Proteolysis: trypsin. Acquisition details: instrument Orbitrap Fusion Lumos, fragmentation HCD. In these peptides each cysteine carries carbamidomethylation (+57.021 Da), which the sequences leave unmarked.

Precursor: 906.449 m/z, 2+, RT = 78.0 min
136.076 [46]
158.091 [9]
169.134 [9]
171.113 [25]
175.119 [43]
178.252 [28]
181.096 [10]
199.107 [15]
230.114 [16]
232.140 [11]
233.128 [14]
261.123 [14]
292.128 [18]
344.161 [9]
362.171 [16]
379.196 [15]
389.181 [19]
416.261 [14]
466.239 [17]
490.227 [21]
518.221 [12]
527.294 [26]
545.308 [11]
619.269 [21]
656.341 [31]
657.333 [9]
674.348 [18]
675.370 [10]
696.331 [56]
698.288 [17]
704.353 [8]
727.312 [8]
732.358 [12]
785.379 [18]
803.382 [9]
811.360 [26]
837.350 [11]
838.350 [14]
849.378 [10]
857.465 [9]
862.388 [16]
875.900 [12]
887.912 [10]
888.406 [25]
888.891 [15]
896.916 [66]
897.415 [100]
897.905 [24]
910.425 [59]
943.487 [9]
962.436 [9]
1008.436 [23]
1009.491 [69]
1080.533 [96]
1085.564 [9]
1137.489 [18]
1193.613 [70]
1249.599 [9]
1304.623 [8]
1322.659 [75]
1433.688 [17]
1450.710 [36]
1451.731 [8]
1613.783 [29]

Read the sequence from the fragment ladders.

The uncharged mass of the precursor at m/z 906.449 (2+) is 1810.883 Da.

y series, read from the C-terminus, starting from water plus a proton (19.018):
y1 175.119: +156.101 = R
y2 232.140: +57.021 = G
y4 466.239: +234.099 = a mass that would fit A + Y, or F + S, or H + P
y6 696.331: +230.092 = a mass that would fit E + T, or M + V
y7 811.360: +115.029 = D
y8 910.425: +99.065 = V
y9 1009.491: +99.066 = V
y10 1080.533: +71.042 = A
y11 1193.613: +113.080 = L/I
y12 1322.659: +129.046 = E
y13 1450.710: +128.051 = Q
y14 1613.783: +163.073 = Y
End of the y ladder to MH+: 198.11 = a mass that would fit P + T

b ions read from the N-terminal end; the starting point is a proton (1.007):
b2 199.107: +198.100 = a mass that would fit P + T
b3 362.171: +163.064 = Y
b4 490.227: +128.056 = Q
b5 619.269: +129.042 = E
b6 732.358: +113.089 = L/I
b7 803.382: +71.024 = A

Putting the steps together: (198.100 Da)YQELAVVD(230.092 Da)(234.099 Da)GR. This is not a full sequence. Each L may be isoleucine.

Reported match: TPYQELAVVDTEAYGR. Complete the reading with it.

198.100: TP, 198.100 by calculation
230.092: TE, 230.090 by calculation
234.099: AY, 234.100 by calculation
The peptide's calculated mass is 1810.874 Da.

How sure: 99%
Ions assigned:
* 136.076 = imm Y
* 158.091 = y1-17
* 171.113 = a2
* 175.119 = y1
* 181.096 = b2-18
* 199.107 = b2
* 232.140 = y2
* 233.128 = int(PY-28)
* 261.123 = int(PY)
* 292.128 = int(YQ)
* 344.161 = b3-18
* 362.171 = b3
* 389.181 = int(PYQ)
* 466.239 = y4
* 490.227 = b4
* 518.221 = int(PYQE)
* 619.269 = b5
* 696.331 = y6
* 732.358 = b6
* 785.379 = b7-18
* 803.382 = b7
* 811.360 = y7
* 910.425 = y8
* 1009.491 = y9
* 1080.533 = y10
* 1193.613 = y11
* 1322.659 = y12
* 1433.688 = y13-17
* 1450.710 = y13
* 1613.783 = y14